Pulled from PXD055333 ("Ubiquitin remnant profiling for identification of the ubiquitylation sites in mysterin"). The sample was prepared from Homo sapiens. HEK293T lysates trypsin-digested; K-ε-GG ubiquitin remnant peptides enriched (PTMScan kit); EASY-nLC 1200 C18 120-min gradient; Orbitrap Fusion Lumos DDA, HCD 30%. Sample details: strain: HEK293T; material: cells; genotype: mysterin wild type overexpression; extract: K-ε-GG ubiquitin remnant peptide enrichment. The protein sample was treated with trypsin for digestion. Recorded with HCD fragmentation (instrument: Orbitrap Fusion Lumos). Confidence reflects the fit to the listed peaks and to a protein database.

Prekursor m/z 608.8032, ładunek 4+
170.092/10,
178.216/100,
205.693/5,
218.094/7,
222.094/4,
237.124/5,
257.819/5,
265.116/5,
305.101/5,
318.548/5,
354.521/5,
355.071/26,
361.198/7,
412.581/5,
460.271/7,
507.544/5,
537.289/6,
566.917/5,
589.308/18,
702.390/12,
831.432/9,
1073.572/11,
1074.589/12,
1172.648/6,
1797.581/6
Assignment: NMLTSSGASFTYVK(+114.04)EIEVWR (highly likely, 90%)
Theoretical neutral mass: 2431.1842 Da | Precursor error: -0.2 ppm | Intensity explained: 28% | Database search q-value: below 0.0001 | Species: Homo sapiens | Precursor neutral mass: 2431.184 Da | Stretches of unproven order: N1-Y12, W19-R20
Ion assignments:
218.094: a2
361.198: y2
460.271: y3
537.289: y7++
589.308: y4
702.390: y5
831.432: y6
1073.572: y7
1172.648: y8